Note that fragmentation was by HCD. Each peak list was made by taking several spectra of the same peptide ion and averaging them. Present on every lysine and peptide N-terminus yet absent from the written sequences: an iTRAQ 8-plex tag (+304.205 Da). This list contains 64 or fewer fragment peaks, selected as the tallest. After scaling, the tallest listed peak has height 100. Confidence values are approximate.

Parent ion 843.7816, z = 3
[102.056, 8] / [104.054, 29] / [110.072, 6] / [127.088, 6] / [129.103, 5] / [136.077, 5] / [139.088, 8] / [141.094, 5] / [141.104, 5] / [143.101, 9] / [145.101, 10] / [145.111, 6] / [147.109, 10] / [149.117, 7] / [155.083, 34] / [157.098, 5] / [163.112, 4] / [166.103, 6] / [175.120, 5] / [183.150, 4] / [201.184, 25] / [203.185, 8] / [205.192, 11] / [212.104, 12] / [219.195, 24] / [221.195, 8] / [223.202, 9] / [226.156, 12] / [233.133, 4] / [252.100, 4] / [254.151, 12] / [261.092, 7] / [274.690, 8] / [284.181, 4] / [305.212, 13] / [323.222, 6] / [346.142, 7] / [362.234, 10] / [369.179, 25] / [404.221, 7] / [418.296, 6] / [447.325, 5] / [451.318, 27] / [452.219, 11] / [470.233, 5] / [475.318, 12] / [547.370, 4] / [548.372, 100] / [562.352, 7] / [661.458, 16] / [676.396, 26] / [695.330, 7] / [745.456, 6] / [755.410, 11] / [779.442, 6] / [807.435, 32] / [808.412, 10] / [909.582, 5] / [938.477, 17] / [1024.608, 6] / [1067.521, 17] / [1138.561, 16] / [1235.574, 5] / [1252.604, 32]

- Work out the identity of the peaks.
  y(1)+	451.318
y(2)+	548.372
y(2)++	274.690
y(3)+	661.458
y(5)+	909.582
y(6)+	1024.608
b(1)+	362.234
b(2)+	475.318
b(3)+	562.352
b(4)+	676.396
b(5)+	807.435
b(6)+	938.477
b(7)+	1067.521
b(8)+	1138.561
b(9)+	1252.604
b(9)-NH3+	1235.574
a(2)+	447.325
a(5)+	779.442
internal PG-CO	127.088
internal GV-CO	129.103
internal PG	155.083
internal GV	157.098
internal NP	212.104
internal PGV	254.151
internal ME	261.092
internal PGVD	369.179
internal PGVDT	470.233
immonium E	102.056
immonium M	104.054
intact tag	305.212

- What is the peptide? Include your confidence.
  GLSNMMEANPGVDTFLPK (firm)

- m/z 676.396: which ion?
  Ion: b(4)+. m/z: 676.396. Corresponds to the first 4 residues (GLSN), charge 1+.